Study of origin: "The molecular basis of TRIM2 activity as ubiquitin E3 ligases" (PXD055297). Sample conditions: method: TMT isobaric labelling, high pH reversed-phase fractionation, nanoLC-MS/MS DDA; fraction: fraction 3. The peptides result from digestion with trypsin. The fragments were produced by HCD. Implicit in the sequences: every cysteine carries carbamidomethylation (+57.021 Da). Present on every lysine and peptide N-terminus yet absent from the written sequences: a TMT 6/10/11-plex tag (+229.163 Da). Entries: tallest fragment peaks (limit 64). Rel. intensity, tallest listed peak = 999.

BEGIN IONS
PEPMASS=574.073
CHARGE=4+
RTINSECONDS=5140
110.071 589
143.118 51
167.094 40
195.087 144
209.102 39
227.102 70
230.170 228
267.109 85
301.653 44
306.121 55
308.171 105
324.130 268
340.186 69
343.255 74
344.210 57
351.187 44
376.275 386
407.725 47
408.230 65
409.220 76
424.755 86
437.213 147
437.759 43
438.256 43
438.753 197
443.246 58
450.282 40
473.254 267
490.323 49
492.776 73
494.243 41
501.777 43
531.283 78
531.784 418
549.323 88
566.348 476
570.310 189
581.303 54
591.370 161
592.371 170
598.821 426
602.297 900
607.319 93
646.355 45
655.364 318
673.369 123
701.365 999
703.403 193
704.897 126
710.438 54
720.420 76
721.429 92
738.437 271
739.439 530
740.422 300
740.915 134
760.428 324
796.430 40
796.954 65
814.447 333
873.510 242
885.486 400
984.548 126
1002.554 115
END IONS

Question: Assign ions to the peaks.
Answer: 110.071 = imm H, 167.094 = internal-GH-CO, 195.087 = internal-GH, 230.170 = tag ion, 267.109 = internal-HE, 306.121 = internal-GHE-H2O, 308.171 = internal-LGH, 324.130 = internal-GHE, 344.210 = b1, 376.275 = y1, 437.213 = internal-LGHE, 473.254 = b2, 492.776 = y6-H2O++, 501.777 = y6++, 549.323 = y2-NH3, 566.348 = y2, 570.310 = y7++, 598.821 = y8++, 602.297 = b3, 655.364 = y9++, 673.369 = a4, 701.365 = b4, 703.403 = y3, 704.897 = y10++, 740.422 = y11++, 760.428 = y4, 796.430 = b5-H2O, 796.954 = y12++, 814.447 = b5, 873.510 = y5, 885.486 = b6, 984.548 = b7, 1002.554 = y6

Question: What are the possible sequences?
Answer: NEEVLAVLGHELGHW(kyn)K - 0.90

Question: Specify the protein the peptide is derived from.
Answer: CAAX prenyl protease 1 homolog (ZMPSTE24, O75844, Homo sapiens), residues 326 to 341; it is shared, with other genes numbering 1.

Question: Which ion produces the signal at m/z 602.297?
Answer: m/z: 602.297 | Ion: b3 | Description: the first 3 residues (NEE), charge 1+

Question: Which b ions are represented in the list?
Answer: b1, b2, b3, b4, b5, b6 and b7.

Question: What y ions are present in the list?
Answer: y1, y2, y3, y4, y5, y6, y7, y8, y9, y10, y11 and y12.